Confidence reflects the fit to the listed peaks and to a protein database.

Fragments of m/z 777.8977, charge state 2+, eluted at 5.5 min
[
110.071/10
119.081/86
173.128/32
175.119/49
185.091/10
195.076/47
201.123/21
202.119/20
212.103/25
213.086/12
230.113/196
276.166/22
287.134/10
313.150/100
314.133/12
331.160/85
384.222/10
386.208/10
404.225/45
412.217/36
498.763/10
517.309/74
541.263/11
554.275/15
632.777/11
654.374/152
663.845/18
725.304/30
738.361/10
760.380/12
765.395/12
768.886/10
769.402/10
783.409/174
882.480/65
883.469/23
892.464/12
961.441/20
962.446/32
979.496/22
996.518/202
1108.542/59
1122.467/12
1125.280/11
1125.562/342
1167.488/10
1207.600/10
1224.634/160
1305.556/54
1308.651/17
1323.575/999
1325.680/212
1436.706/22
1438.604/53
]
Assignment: TQTVENVEHLQTR
Estimated probability: 99%
Mods: none
Monoisotopic mass: 1553.7798 Da
Error: +0.7 ppm
Share of listed intensity explained: 56%
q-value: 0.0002
Observed mass: 1553.781 Da
Residues whose order the peaks leave open: T1-Q2, E8-H9
Peaks accounted for: Imm-H (110.07) | internal TV-CO (173.13) | y1 (175.12) | internal TV (201.12) | a2 (202.12) | b2-H2O (212.10) | b2-NH3 (213.09) | b2 (230.11) | y2 (276.17) | b3-H2O (313.15) | b3-NH3 (314.13) | b3 (331.16) | y3 (404.23) | b4-H2O (412.22) | y8(2+) (498.76) | y4 (517.31) | b5-H2O (541.26) | y9-H2O(2+) (554.28) | y6-H2O (765.40) | precursor-H2O(2+) (768.89) | y6 (783.41) | y7 (882.48) | y8-NH3 (979.50) | y8 (996.52) | y9-NH3 (1108.54) | y9 (1125.56) | y10-NH3 (1207.60) | y10 (1224.63) | y11-NH3 (1308.65) | y11 (1325.68) | y12-NH3 (1436.71)

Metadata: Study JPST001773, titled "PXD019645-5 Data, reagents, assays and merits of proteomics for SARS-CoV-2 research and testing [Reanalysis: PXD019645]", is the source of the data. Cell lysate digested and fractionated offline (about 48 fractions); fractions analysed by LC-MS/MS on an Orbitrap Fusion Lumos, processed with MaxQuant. The protein sample was treated with trypsin for digestion. Instrument for these spectra: Orbitrap Fusion Lumos.